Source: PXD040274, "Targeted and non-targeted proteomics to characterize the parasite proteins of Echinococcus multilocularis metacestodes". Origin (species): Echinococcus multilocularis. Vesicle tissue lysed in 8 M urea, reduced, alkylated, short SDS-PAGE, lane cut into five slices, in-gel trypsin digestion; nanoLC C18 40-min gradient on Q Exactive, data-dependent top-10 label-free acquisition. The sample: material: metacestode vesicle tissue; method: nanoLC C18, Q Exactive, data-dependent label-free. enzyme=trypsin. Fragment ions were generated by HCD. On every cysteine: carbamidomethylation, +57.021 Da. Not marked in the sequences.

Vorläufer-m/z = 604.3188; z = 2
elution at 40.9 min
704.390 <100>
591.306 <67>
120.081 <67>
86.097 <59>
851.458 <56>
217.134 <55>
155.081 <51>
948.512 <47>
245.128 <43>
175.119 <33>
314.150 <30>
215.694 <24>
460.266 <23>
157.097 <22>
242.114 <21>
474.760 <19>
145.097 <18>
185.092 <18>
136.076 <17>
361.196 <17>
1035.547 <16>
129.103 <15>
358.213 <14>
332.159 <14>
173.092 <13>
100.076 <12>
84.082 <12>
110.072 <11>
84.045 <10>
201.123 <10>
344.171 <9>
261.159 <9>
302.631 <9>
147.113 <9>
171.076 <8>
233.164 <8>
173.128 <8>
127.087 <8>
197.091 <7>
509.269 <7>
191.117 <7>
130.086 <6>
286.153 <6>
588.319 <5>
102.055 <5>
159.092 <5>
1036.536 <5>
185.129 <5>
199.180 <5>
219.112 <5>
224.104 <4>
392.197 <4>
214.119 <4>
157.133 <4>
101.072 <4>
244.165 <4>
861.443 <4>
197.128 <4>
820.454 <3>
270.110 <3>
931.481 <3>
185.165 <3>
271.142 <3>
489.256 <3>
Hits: {"ATSPFLMVWR": "high, 99%"}
Chemical formula: C57H86N14O13S
Theoretical neutral mass: 1206.6219 Da
Precursor error: +0.9 ppm
Intensity explained: 78%
Bonds covered: 8 of 9
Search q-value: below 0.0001
Measured neutral mass: 1206.623 Da
Identified fragments: 175.119 y1; 361.196 y2; 460.266 y3; 591.306 y4; 704.390 y5; 851.458 y6; 948.512 y7; 474.760 y7^2; 1035.547 y8; 173.092 b2; 344.171 y2-NH3; 931.481 y7-NH3; 509.269 y8-H2O^2; 155.081 b2-H2O; 242.114 b3-H2O; 145.097 a2; 157.097 SP-CO internal; 185.092 SP internal; 217.134 PF-CO internal; 233.164 FL-CO internal; 245.128 PF internal; 261.159 FL internal; 286.153 VW internal; 314.150 SPF-H2O internal; 332.159 SPF internal; 358.213 PFL internal; 392.197 FLM internal; 489.256 PFLM internal; 588.319 PFLMV internal; 86.097 imm(L/I); 120.081 imm(F); 159.092 imm(W)